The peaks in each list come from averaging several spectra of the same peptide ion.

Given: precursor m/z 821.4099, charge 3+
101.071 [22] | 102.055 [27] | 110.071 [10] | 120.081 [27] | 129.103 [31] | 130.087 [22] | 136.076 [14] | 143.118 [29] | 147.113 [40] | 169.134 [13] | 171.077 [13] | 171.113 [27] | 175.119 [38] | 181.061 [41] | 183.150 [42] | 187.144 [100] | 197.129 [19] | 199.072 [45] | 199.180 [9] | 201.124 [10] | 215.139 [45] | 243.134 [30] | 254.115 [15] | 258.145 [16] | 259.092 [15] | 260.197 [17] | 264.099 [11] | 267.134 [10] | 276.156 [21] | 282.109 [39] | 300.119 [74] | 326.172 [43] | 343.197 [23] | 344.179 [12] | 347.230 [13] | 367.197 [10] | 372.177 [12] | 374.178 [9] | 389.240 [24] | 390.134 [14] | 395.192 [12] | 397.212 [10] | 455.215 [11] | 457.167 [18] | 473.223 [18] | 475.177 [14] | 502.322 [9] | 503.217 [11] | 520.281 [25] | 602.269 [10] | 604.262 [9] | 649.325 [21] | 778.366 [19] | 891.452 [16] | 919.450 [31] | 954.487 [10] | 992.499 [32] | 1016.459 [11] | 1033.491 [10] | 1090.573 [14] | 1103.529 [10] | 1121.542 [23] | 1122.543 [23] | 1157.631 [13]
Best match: TIQLLEGELPSPINPPSGC(cam)VFR, carrying a potassium ion in place of a proton (+37.956 Da) at an undetermined site (about even, 60%)
Marked peaks: y1 at 175.119; y8 at 919.450; y9 at 1033.491; b2 at 215.139; b3 at 343.197; y9-NH3 at 1016.459; b2-H2O at 197.129; b3-NH3 at 326.172; a2 at 187.144; imm Q at 101.071; imm E at 102.055; imm F at 120.081

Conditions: Organism of origin: Escherichia coli. Precursors were fragmented using HCD.